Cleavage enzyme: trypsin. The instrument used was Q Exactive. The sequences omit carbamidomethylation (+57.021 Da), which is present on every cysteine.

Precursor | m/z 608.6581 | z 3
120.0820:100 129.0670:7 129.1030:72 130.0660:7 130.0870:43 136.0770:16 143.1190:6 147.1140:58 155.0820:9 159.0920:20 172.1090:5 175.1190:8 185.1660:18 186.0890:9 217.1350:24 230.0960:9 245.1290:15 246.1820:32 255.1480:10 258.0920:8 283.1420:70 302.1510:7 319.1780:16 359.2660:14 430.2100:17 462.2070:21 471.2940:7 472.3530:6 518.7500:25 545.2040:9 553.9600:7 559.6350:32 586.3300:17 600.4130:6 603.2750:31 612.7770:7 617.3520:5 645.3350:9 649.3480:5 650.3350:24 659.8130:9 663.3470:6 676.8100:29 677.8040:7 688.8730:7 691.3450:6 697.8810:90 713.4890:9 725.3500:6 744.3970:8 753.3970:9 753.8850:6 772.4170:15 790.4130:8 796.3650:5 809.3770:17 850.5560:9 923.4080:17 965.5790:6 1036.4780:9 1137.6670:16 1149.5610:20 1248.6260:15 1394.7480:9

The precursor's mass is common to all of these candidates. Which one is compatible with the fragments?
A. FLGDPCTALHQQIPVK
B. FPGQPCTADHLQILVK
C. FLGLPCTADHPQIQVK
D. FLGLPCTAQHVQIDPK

Option B.

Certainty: high, 99%
Annotated peaks:
- F immonium, 120.0820
- y1-H2O, 129.1030
- y1-NH3, 130.0870
- y1, 147.1140
- int. PG, 155.0820
- int. GQ, 186.0890
- a2, 217.1350
- int. PC-CO, 230.0960
- b2, 245.1290
- y2, 246.1820
- int. PC, 258.0920
- int. PGQ, 283.1420
- b3, 302.1510
- y3, 359.2660
- b4, 430.2100
- y4, 472.3530
- int. PCTAD, 545.2040
- y15+++, 559.6350
- y5, 600.4130
- b11++, 612.7770
- y11++, 649.3480
- b12++, 676.8100
- y12-H2O++, 688.8730
- y12++, 697.8810
- y6, 713.4890
- y13-NH3++, 753.3970
- y14++, 790.4130
- y7, 850.5560
- y8, 965.5790
- y10, 1137.6670
- y12, 1394.7480